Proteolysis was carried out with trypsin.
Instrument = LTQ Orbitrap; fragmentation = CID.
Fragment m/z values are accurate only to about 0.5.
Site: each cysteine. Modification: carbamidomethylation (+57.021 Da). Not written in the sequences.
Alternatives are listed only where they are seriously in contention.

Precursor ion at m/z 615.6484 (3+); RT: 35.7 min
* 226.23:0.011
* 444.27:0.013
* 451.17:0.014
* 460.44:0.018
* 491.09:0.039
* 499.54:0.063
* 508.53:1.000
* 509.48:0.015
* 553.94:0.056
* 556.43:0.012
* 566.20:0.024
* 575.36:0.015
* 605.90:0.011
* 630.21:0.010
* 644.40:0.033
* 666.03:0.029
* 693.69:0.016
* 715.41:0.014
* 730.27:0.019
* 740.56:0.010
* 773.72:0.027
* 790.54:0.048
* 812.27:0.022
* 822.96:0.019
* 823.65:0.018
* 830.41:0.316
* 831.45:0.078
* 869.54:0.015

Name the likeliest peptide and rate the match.
ADLSKAEDPQSKDAIEK
Estimated probability: 99%
Close rivals: none

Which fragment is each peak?
m/z 499.54: y9-H2O++
m/z 508.53: y9++
m/z 553.94: y15+++
m/z 666.03: y12++
m/z 773.72: y14++
m/z 790.54: y7+
m/z 830.41: b8+
m/z 831.45: b8+ 13C